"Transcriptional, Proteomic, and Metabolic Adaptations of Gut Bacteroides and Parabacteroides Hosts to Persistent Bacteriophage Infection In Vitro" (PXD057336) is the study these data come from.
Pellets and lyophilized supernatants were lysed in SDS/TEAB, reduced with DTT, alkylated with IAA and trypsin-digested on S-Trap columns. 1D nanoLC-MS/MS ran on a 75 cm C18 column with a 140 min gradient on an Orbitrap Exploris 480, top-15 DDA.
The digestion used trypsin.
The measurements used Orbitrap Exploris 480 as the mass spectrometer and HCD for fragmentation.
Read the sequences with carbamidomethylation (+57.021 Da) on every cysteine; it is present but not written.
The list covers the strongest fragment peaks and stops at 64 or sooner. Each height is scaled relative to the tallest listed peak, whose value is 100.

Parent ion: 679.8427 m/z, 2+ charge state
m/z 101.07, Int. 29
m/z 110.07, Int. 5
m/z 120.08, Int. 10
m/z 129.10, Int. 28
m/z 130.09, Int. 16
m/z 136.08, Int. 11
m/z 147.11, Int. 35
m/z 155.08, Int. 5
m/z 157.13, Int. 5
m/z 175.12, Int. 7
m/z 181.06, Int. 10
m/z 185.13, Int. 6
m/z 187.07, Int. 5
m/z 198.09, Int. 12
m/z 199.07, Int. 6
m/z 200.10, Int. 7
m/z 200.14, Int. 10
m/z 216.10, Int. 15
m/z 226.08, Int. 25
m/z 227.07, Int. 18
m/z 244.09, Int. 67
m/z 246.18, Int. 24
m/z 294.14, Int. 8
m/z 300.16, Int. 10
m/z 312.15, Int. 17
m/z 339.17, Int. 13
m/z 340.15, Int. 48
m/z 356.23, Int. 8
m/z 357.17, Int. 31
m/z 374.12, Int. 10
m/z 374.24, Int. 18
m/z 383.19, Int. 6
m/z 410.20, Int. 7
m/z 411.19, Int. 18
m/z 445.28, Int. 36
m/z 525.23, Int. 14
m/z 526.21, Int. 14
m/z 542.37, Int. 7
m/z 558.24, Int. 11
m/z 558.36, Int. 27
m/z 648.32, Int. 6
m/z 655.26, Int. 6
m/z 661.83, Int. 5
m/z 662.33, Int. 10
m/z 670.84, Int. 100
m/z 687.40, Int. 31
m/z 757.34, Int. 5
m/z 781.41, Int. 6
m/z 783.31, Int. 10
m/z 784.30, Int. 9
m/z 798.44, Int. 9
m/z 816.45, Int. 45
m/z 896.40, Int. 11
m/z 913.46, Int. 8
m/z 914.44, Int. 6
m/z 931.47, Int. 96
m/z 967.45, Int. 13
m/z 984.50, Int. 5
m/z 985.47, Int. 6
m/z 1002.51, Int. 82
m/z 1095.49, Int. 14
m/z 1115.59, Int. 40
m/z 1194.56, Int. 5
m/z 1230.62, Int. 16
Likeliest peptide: QDLADEELAQVK, near certain, 99%
Formula: C57H95N15O23 | Calculated monoisotopic mass: 1357.6725 Da | Error: -1.2 ppm | Matched intensity: 83% | Cleavages seen: 11 of 11 | Measured neutral mass: 1357.671 Da
Interpreted peaks:
147.11: y(1)
246.18: y(2)
374.24: y(3)
445.28: y(4)
558.36: y(5)
687.40: y(6)
816.45: y(7)
931.47: y(8)
1002.51: y(9)
1115.59: y(10)
1230.62: y(11)
244.09: b(2)
129.10: y(1)-H2O
130.09: y(1)-NH3
356.23: y(3)-H2O
798.44: y(7)-H2O
913.46: y(8)-H2O
914.44: y(8)-NH3
984.50: y(9)-H2O
985.47: y(9)-NH3
226.08: b(2)-H2O
227.07: b(2)-NH3
339.17: b(3)-H2O
340.15: b(3)-NH3
410.20: b(4)-H2O
411.19: b(4)-NH3
525.23: b(5)-H2O
526.21: b(5)-NH3
655.26: b(6)-NH3
783.31: b(7)-H2O
784.30: b(7)-NH3
896.40: b(8)-H2O
1095.49: b(10)-H2O
1194.56: b(11)-H2O
101.07: a(1)
216.10: a(2)
670.84: parent-H2O 2+
157.13: internal LA-CO
185.13: internal LA
187.07: internal AD
200.10: internal AQ
300.16: internal DLA
374.12: internal DEE